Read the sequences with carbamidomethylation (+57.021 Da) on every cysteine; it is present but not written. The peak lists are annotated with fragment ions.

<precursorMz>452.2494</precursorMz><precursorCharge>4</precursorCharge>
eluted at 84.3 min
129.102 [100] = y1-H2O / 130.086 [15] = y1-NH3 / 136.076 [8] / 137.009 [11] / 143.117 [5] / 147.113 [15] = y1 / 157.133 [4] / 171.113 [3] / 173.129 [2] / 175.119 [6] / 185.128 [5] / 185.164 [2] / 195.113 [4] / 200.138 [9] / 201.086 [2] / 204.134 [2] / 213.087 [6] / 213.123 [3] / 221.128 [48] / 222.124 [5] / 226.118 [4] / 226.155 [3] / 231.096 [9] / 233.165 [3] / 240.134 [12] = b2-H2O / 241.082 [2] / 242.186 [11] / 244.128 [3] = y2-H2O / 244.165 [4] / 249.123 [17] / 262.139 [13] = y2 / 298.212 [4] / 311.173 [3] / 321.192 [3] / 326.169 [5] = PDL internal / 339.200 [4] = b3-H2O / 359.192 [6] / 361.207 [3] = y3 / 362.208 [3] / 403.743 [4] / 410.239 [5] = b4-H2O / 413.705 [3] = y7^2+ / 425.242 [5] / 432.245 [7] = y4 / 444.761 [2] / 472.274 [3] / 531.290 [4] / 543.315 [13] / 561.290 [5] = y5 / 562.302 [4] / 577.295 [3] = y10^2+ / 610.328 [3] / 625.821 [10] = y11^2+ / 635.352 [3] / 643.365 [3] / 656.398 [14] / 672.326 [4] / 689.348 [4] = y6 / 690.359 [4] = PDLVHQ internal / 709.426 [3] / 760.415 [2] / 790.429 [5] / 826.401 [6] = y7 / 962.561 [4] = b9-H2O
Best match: EKVAKPDLVHQEAVDK
Probability correct: 99%
Modifications: none; Calculated mass: 1804.9683 Da; Intensity explained: 45%; Bonds covered: 9 of 15; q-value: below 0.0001; Observed mass: 1804.968 Da; Order taken from the database: E1-K5, D7-V9

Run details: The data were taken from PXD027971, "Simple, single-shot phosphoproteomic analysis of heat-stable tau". Species in the dataset: Macaca mulatta and Rattus norvegicus. enzyme=trypsin. Instrument of acquisition: Q Exactive.